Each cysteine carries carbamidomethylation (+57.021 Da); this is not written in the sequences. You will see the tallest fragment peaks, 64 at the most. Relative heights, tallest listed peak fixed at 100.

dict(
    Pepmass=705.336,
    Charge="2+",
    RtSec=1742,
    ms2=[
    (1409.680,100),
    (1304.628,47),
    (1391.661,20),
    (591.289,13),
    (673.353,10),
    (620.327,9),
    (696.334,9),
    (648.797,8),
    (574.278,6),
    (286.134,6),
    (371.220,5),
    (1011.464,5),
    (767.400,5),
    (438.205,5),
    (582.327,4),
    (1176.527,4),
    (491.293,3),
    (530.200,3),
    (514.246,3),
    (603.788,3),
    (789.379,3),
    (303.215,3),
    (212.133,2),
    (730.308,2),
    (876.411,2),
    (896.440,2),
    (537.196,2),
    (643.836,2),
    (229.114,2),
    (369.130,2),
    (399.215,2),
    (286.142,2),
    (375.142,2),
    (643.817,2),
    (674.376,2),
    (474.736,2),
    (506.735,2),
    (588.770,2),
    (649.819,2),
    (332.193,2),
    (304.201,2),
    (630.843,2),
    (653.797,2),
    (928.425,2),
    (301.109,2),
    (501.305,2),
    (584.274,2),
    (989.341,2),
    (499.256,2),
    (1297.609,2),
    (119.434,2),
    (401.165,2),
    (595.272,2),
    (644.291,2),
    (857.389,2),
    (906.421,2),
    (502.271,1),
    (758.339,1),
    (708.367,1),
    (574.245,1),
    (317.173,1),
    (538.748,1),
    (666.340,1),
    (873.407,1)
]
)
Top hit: IDGLDEFETSKR
Posterior probability: 45%
Other possibilities: LDGLDEFETSKR, probability 45%
These differ only by I and L, which have the same mass.
Peak annotations for the first candidate: b2+ = 229.114, b3+ = 286.142, y2+ = 303.215, b4+ = 399.215, y4+ = 491.293, b5+ = 514.246, y10++ = 591.289, y5+ = 620.327, y11++ = 648.797, prec-H2O++ = 696.334, y6+ = 767.400, y7+ = 896.440, y8+ = 1011.464, prec+ = 1409.680

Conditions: Proteins were proteolysed with trypsin.